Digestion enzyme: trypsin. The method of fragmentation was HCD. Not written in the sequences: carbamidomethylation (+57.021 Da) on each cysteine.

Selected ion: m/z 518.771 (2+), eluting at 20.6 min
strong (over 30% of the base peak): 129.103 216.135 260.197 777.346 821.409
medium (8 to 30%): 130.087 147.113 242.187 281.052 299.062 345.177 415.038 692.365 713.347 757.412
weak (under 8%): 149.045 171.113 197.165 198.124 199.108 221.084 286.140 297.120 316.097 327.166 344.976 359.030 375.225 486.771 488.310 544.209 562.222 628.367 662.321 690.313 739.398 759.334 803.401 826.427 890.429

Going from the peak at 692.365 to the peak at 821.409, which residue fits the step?
That is a gap of 129.044, so it matches glutamate (E) (residue mass 129.043).

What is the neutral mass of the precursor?
(m/z − 1.00728) × 2 = 1035.527 Da.

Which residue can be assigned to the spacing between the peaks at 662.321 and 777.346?
Peak-to-peak difference 115.025; matches aspartate (D), residue mass 115.027.

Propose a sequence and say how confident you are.
SKEGM[Oxidation]IDIK
Posterior probability: 99%

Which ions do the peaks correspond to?
129.103 [y1-18]; 130.087 [y1-17]; 147.113 [y1]; 198.124 [b2-18]; 199.108 [b2-17]; 216.135 [b2]; 242.187 [y2-18]; 260.197 [y2]; 327.166 [b3-18]; 345.177 [b3]; 375.225 [y3]; 486.771 [prec-64^2]; 488.310 [y4]; 628.367 [y6-64]; 662.321 [b6]; 692.365 [y6]; 713.347 [b7-64]; 757.412 [y7-64]; 759.334 [b7-18]; 777.346 [b7]; 803.401 [y7-18]; 821.409 [y7]; 826.427 [b8-64]; 890.429 [b8]

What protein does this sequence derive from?
Ras-related protein Rab-6B (RAB6B, Q9NRW1), residues 184 to 192.

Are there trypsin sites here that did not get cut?
Missed after K2; count 1.

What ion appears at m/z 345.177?
At m/z 345.177 the ion is b3, which denotes the first 3 residues (SKE), charge 1+.

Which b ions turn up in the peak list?
b2, b3, b6, b7 and b8.